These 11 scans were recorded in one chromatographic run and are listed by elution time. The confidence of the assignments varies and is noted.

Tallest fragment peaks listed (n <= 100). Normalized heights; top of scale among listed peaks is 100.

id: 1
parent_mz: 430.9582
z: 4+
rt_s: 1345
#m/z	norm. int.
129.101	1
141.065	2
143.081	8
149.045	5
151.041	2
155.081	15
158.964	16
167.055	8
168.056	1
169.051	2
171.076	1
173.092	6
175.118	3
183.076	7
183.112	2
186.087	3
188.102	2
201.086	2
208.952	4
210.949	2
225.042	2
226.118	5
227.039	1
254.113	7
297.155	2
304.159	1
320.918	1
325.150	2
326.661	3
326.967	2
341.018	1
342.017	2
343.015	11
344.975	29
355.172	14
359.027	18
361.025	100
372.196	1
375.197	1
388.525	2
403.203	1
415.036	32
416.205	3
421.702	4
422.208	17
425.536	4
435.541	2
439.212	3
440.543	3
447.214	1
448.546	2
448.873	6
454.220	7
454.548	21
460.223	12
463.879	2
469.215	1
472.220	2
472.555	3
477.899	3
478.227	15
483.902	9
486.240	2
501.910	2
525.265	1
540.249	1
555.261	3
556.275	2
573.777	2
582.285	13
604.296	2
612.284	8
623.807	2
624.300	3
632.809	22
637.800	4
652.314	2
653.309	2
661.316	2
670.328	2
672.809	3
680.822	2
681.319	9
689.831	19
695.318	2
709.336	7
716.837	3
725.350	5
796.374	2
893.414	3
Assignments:
* 175.118 = y(1) +R
* 304.159 = y(2) +E
* 555.261 = y(4) +GH[Carbamidomethyl]
* 612.284 = y(5) +G
* 709.336 = y(6) +P
* 355.172 = y(6)(2+)
* 796.374 = y(7) +S
* 893.414 = y(8) +P
* 447.214 = y(8)(2+)
* 525.265 = y(9)(2+) +R
* 582.285 = y(10)(2+) +N
* 388.525 = y(10)(3+)
* 632.809 = y(11)(2+) +T
* 422.208 = y(11)(3+)
* 689.831 = y(12)(2+) +N
* 460.223 = y(12)(3+)
* 725.350 = y(13)(2+) +A
* 483.902 = y(13)(3+)
* 201.086 = b(2) +EA
* 573.777 = y(10)-NH3(2+)
* 623.807 = y(11)-H2O(2+)
* 624.300 = y(11)-NH3(2+)
* 680.822 = y(12)-H2O(2+)
* 681.319 = y(12)-NH3(2+)
* 716.837 = y(13)-NH3(2+)
* 183.076 = b(2)-H2O
* 254.113 = b(3)-H2O
* 325.150 = b(4)-H2O
* 454.220 = b(9)-H2O(2+)
* 173.092 = a(2)
* 372.196 = int TNR
* 486.240 = int NTNR
First choice: EAAANTNRPSPGGH[Carbamidomethyl]ER (0.50); else EAAANTNRPSPGGHE[Carbamidomethyl]R (0.20)
The doubt is over which residue is modified.
Neutral mass: 1719.804 Da

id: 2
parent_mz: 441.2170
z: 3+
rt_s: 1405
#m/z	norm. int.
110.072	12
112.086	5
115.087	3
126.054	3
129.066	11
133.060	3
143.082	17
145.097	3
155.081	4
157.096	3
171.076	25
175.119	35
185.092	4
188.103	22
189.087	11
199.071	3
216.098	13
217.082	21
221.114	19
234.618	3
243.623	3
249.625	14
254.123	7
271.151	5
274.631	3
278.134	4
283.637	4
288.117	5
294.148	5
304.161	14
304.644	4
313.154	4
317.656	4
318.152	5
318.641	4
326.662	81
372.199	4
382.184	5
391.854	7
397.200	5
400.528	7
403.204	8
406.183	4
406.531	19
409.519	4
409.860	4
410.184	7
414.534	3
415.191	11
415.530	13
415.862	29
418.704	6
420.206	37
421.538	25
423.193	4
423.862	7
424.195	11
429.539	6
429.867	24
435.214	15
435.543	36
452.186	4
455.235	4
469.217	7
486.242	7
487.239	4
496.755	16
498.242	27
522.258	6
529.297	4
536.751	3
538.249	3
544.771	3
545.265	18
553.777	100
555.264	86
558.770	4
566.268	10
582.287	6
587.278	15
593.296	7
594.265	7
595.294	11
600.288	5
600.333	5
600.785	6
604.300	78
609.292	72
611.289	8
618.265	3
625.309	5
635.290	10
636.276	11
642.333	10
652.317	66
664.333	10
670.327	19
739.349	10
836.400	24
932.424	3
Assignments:
* 175.119 = y(1) +R
* 304.161 = y(2) +E
* 221.114 = y(3)(2+) +H
* 498.242 = y(4) +G
* 249.625 = y(4)(2+)
* 555.264 = y(5) +G
* 278.134 = y(5)(2+)
* 652.317 = y(6) +P
* 326.662 = y(6)(2+)
* 739.349 = y(7) +S
* 836.400 = y(8) +P
* 418.704 = y(8)(2+)
* 496.755 = y(9)(2+) +R
* 553.777 = y(10)(2+) +N
* 604.300 = y(11)(2+) +T
* 403.204 = y(11)(3+)
* 216.098 = b(2) +NT
* 486.242 = b(4) +NR
* 243.623 = b(4)(2+)
* 670.327 = b(6) +PS
* 424.195 = y(3)-NH3
* 635.290 = y(6)-NH3
* 317.656 = y(6)-H2O(2+)
* 318.152 = y(6)-NH3(2+)
* 544.771 = y(10)-H2O(2+)
* 545.265 = y(10)-NH3(2+)
* 595.294 = y(11)-H2O(2+)
* 199.071 = b(2)-NH3
* 469.217 = b(4)-NH3
* 234.618 = b(4)-H2O(2+)
* 566.268 = b(5)-NH3
* 283.637 = b(5)-NH3(2+)
* 188.103 = a(2)
* 642.333 = a(6)
* 435.214 = precursor-H2O(3+)
* 435.543 = precursor-NH3(3+)
* 155.081 = int PG
* 157.096 = int PS-CO
* 185.092 = int PS
* 271.151 = int NR
* 372.199 = int TNR
* 455.235 = int NRPS
* 110.072 = imm H
* 112.086 = imm R-NH3
First choice: NTNRPSPGGHER (0.99)
Formula: C52H84N22O19; Intensity explained: 61%; Cleavages seen: 11 of 11; Protein: Nuclear protein 1 (NUPR1, O60356); Neutral mass: 1320.629 Da

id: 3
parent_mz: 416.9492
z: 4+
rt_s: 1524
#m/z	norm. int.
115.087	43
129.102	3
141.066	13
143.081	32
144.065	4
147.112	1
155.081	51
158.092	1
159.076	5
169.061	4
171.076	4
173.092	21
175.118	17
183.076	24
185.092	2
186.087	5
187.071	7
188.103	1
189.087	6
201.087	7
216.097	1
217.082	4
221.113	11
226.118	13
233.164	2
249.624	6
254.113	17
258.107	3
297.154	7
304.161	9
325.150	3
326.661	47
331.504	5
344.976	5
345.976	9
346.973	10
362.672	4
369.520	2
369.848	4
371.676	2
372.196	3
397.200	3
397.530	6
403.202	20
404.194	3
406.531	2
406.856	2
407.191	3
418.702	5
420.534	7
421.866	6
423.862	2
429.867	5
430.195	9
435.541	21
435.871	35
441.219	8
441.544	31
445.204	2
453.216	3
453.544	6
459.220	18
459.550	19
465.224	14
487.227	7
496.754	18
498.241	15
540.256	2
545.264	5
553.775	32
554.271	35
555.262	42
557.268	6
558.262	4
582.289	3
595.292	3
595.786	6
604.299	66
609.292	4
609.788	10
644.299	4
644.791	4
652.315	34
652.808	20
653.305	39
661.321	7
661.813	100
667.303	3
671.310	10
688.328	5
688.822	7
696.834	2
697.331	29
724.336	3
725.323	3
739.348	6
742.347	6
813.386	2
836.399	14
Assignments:
* 175.118 = y(1) +R
* 304.161 = y(2) +E
* 441.219 = y(3) +H
* 221.113 = y(3)(2+)
* 498.241 = y(4) +G
* 249.624 = y(4)(2+)
* 555.262 = y(5) +G
* 652.315 = y(6) +P
* 326.661 = y(6)(2+)
* 739.348 = y(7) +S
* 836.399 = y(8) +P
* 418.702 = y(8)(2+)
* 496.754 = y(9)(2+) +R
* 331.504 = y(9)(3+)
* 553.775 = y(10)(2+) +N
* 369.520 = y(10)(3+)
* 604.299 = y(11)(2+) +T
* 403.202 = y(11)(3+)
* 661.813 = y(12)(2+) +N[Deamidated]
* 441.544 = y(12)(3+)
* 697.331 = y(13)(2+) +A
* 465.224 = y(13)(3+)
* 201.087 = b(2) +EA
* 158.092 = y(1)-NH3
* 545.264 = y(10)-NH3(2+)
* 595.292 = y(11)-H2O(2+)
* 595.786 = y(11)-NH3(2+)
* 652.808 = y(12)-H2O(2+)
* 653.305 = y(12)-NH3(2+)
* 688.328 = y(13)-H2O(2+)
* 688.822 = y(13)-NH3(2+)
* 724.336 = y(14)-NH3(2+)
* 183.076 = b(2)-H2O
* 254.113 = b(3)-H2O
* 325.150 = b(4)-H2O
* 173.092 = a(2)
* 115.087 = int AA-CO
* 143.081 = int AA
* 155.081 = int PG
* 159.076 = int AN[Deamidated]-CO
* 185.092 = int PS
* 187.071 = int AN[Deamidated]
* 188.103 = int TN-CO
* 189.087 = int N[Deamidated]T-CO
* 216.097 = int TN
* 217.082 = int N[Deamidated]T
* 258.107 = int AAN[Deamidated]
* 372.196 = int TNR
* 487.227 = int N[Deamidated]TNR
First choice: EAAAN[Deamidated]TNRPSPGGHER (0.90)
Formula: C66H105N25O26; Intensity explained: 71%; Cleavages seen: 14 of 15; Protein: Nuclear protein 1 (NUPR1, O60356); Neutral mass: 1663.768 Da

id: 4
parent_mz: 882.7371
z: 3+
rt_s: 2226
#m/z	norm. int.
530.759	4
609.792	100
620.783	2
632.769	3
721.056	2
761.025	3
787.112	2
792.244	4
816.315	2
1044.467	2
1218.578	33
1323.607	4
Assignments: none made
First choice: no peptide assigned
Neutral mass: 2645.189 Da

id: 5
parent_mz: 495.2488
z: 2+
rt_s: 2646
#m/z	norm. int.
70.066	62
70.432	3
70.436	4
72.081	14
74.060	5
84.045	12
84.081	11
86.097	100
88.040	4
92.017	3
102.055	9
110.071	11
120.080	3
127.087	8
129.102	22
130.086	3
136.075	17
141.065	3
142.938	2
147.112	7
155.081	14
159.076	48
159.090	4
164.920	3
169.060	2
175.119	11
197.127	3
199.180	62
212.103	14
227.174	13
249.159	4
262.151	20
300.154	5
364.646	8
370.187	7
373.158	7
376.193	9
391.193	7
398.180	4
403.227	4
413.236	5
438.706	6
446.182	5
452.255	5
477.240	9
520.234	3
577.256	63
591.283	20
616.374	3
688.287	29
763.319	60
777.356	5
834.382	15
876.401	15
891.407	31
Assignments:
* 175.119 = y(1) +R
* 262.151 = y(2) +S
* 391.193 = y(3) +E
* 520.234 = y(4) +E
* 577.256 = y(5) +G
* 763.319 = y(6) +E[Carbamidomethyl]
* 876.401 = y(7) +L
* 438.706 = y(7)(2+)
* 227.174 = b(2) +LL
* 413.236 = b(3) +E[Carbamidomethyl]
* 373.158 = y(6)-H2O(2+)
* 452.255 = b(4)-H2O
* 199.180 = a(2)
* 300.154 = int LE[Carbamidomethyl]
* 84.045 = imm E-H2O
* 86.097 = imm L/I
* 102.055 = imm E
First choice: LLE[Carbamidomethyl]GEESR (0.75)
Neutral mass: 988.483 Da

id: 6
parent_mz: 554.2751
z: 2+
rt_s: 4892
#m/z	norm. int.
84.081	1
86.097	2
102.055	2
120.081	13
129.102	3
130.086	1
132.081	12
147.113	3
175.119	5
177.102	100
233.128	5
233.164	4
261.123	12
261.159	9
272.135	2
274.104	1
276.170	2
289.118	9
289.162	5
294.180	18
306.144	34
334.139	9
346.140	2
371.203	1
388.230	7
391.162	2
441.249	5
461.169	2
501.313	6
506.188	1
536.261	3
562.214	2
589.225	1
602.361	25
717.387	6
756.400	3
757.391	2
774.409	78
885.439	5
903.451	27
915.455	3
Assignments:
* 175.119 = y(1) +R
* 289.162 = y(2) +N
* 388.230 = y(3) +V
* 501.313 = y(4) +L
* 602.361 = y(5) +T
* 717.387 = y(6) +D
* 774.409 = y(7) +G
* 903.451 = y(8) +E
* 334.139 = b(2) +[Carbamidomethyl]-FE
* 391.162 = b(3) +G
* 506.188 = b(4) +D
* 272.135 = y(2)-NH3
* 371.203 = y(3)-NH3
* 756.400 = y(7)-H2O
* 885.439 = y(8)-H2O
* 589.225 = b(5)-H2O
* 177.102 = a(1)
* 306.144 = a(2)
* 274.104 = int GDT
* 86.097 = imm L/I
* 102.055 = imm E
* 120.081 = imm F
First choice: [Carbamidomethyl]-FEGDTLVNR (0.85)
Formula: C47H74N14O17; Intensity explained: 78%; Cleavages seen: 8 of 8; Protein: Green fluorescent protein (GFP, P42212); Neutral mass: 1106.536 Da

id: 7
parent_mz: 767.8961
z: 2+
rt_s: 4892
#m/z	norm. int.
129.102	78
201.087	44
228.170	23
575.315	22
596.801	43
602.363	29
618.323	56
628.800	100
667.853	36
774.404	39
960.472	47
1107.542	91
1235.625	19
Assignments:
* 602.363 = y(5)
* 774.404 = y(7) +GD
* 960.472 = y(8) +E[Carbamidomethyl]
* 1107.542 = y(9) +F
* 1235.625 = y(10) +K
* 618.323 = y(10)(2+)
* 667.853 = y(11)(2+) +V
* 201.087 = b(2) +AE
* 575.315 = b(5) +VKF
* 228.170 = int VK
First choice: AEVKFE[Carbamidomethyl]GDTLVNR (0.75)
Neutral mass: 1533.778 Da

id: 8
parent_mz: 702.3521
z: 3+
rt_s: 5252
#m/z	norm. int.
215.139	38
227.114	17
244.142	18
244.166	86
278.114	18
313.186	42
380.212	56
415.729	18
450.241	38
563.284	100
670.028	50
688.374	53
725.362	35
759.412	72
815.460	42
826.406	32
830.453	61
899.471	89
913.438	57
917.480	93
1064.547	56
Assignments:
* 244.166 = y(2) +PK
* 725.362 = y(6)
* 826.406 = y(7) +T
* 913.438 = y(8) +S
* 244.142 = b(2) +SR
* 688.374 = b(6)
* 759.412 = b(7) +A
* 380.212 = b(7)(2+)
* 830.453 = b(8) +A
* 415.729 = b(8)(2+)
* 917.480 = b(9) +S
* 1064.547 = b(10) +F
* 313.186 = y(3)-H3PO4
* 815.460 = y(8)-H3PO4
* 227.114 = b(2)-NH3
* 899.471 = b(9)-H2O
* 450.241 = b(9)-H2O(2+)
First choice: SRPFTVAASFQSTSVKS[Phospho]PK (0.95)
Formula: C90H146N25O31P; Intensity explained: 81%; Cleavages seen: 10 of 18; Protein: LIM domain and actin-binding protein 1 (LIMA1, Q9UHB6); Neutral mass: 2104.034 Da

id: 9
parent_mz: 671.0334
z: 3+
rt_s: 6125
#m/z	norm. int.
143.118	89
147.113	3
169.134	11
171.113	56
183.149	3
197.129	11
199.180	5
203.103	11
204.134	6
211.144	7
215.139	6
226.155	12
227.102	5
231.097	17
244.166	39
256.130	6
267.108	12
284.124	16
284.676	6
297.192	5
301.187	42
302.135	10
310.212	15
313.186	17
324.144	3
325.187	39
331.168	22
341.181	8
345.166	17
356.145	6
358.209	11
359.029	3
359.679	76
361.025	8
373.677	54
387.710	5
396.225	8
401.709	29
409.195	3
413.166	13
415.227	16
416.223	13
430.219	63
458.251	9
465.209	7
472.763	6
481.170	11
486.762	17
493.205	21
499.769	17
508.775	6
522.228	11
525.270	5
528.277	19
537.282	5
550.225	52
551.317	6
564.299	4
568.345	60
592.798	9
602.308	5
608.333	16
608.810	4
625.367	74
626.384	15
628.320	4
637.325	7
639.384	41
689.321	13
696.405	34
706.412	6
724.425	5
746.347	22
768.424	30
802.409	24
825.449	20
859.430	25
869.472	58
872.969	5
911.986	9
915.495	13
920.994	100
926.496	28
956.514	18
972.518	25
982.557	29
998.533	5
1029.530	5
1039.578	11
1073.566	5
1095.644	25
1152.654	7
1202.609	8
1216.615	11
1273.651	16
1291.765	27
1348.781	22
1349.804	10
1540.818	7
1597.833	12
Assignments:
* 147.113 = y(1) +K
* 244.166 = y(2) +P
* 358.209 = y(3) +N
* 568.345 = y(5) +PL
* 284.676 = y(5)(2+)
* 639.384 = y(6) +A
* 825.449 = y(7) +E[Carbamidomethyl]
* 926.496 = y(8) +T
* 1039.578 = y(9) +L
* 1152.654 = y(10) +L
* 920.994 = y(16)(2+)
* 956.514 = y(17)(2+) +A
* 171.113 = b(2) +VA
* 746.347 = b(7)
* 373.677 = b(7)(2+)
* 859.430 = b(8) +I
* 430.219 = b(8)(2+)
* 972.518 = b(9) +L
* 486.762 = b(9)(2+)
* 226.155 = y(2)-H2O
* 341.181 = y(3)-NH3
* 551.317 = y(5)-NH3
* 911.986 = y(16)-H2O(2+)
* 143.118 = a(2)
* 284.124 = int APD
* 325.187 = int PLN
* 396.225 = int APLN
* 413.166 = int APDE
* 689.321 = int PDEHPI
* 724.425 = int PILLTE[Carbamidomethyl]
First choice: VAPDEHPILLTE[Carbamidomethyl]APLNPK (0.60)
Neutral mass: 2010.078 Da

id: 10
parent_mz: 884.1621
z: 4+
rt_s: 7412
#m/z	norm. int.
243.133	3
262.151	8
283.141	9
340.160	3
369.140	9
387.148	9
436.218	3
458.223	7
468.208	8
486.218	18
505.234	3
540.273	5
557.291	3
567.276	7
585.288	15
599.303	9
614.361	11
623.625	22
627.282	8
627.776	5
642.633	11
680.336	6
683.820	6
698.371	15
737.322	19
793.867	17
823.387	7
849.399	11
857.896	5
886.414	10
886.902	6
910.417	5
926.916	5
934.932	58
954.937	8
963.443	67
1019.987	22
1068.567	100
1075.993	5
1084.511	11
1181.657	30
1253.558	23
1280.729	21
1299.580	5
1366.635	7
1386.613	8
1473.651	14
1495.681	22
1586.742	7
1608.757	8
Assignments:
* 262.151 = y(2) +SR
* 505.234 = y(4) +NE
* 849.399 = y(7) +SEK
* 1299.580 = y(11)
* 1386.613 = y(12) +S
* 1473.651 = y(13) +S
* 737.322 = y(13)(2+)
* 1586.742 = y(14) +L
* 793.867 = y(14)(2+)
* 857.896 = y(15)(2+) +Q
* 886.414 = y(16)(2+) +G
* 934.932 = y(17)(2+) +P
* 623.625 = y(17)(3+)
* 963.443 = y(18)(2+) +G
* 642.633 = y(18)(3+)
* 1019.987 = y(19)(2+) +I
* 680.336 = y(19)(3+)
* 1084.511 = y(20)(2+) +E
* 823.387 = b(7)
* 910.417 = b(8) +S
* 1253.558 = b(11) +LDD
* 627.282 = b(11)(2+)
* 1366.635 = b(12) +L
* 683.820 = b(12)(2+)
* 1495.681 = b(13) +E
* 1608.757 = b(14) +I
* 954.937 = y(18)-NH3(2+)
* 1075.993 = y(20)-NH3(2+)
* 243.133 = int LE
* 283.141 = int PGQ
* 340.160 = int GPGQ
First choice: KISEN[Deamidated]SYSLDDLEIGPGQLSSSTFDSEKNESR (0.90)
Formula: C148H233N39O61; Intensity explained: 59%; Cleavages seen: 16 of 31; Protein: LIM domain and actin-binding protein 1 (LIMA1, Q9UHB6); Neutral mass: 3532.619 Da

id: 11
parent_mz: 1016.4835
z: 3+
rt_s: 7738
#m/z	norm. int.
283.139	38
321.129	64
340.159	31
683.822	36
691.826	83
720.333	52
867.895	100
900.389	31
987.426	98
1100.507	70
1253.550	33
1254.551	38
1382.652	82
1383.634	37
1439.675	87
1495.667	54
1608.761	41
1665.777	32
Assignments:
* 900.389 = y(8)
* 987.426 = y(9) +S
* 1100.507 = y(10) +L
* 1382.652 = y(13) +PGQ
* 691.826 = y(13)(2+)
* 1439.675 = y(14) +G
* 720.333 = y(14)(2+)
* 1253.550 = b(11)
* 683.822 = b(12)(2+) +L
* 1495.667 = b(13) +E
* 1608.761 = b(14) +I
* 1665.777 = b(15) +G
* 283.139 = int PGQ
* 340.159 = int GPGQ
* 1254.551 = b(11) 13C
First choice: KISEN[Deamidated]SYSLDDLEIGPGQLSSSTFDSEK (0.75)
Neutral mass: 3046.429 Da

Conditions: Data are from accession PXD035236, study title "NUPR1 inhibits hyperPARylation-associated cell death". Organism(s): Homo sapiens. Sample conditions: strain: MiaPaCa-2; material: cell lysate immunoprecipitate; genotype: GFP-NUPR1 overexpression; treatment: control (complete DMEM); time: 24 h; extract: anti-GFP immunoprecipitation (GFP-Trap). The protein sample was treated with trypsin for digestion. Mass spectrometer: Q Exactive Plus. Fragmentation method: HCD.